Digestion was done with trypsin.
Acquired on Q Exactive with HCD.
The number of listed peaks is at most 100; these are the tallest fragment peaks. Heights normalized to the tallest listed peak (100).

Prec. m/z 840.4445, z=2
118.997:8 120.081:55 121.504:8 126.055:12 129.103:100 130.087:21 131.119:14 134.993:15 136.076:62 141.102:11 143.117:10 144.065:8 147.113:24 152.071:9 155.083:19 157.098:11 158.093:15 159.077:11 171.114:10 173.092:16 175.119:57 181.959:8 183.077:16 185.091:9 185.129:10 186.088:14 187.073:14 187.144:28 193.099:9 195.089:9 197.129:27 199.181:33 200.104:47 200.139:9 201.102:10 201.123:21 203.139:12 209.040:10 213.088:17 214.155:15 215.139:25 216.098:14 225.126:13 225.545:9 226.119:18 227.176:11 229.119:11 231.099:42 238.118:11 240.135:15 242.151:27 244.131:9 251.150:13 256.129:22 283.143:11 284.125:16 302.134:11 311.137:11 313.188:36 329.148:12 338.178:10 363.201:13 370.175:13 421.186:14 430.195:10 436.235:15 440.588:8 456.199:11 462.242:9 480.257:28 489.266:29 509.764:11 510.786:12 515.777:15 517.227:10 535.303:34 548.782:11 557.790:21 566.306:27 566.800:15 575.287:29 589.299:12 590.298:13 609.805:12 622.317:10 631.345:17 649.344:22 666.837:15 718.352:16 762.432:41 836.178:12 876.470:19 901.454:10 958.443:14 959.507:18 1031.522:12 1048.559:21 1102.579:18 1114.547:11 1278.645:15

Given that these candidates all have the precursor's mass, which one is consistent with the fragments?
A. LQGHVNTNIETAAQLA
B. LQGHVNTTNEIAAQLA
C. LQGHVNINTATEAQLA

Option C.

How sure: 99%
Fragment assignments: 185.129 (y2-H2O), 203.139 (y2), 214.155 (a2), 225.126 (b2-NH3), 242.151 (b2), 284.125 (internal ATE-H2O), 302.134 (internal ATE), 311.137 (internal EAQ-H2O), 313.188 (y3-H2O), 329.148 (internal EAQ), 430.195 (internal TEAQ), 436.235 (b4), 480.257 (b9-H2O^2+), 489.266 (b9^2+), 515.777 (b10-H2O^2+), 535.303 (b5), 566.306 (b11-H2O^2+), 566.800 (b11-NH3^2+), 649.344 (b6), 666.837 (b13-NH3^2+), 762.432 (b7), 876.470 (b8), 959.507 (b9-H2O), 1031.522 (y10), 1048.559 (b10), 1278.645 (b12)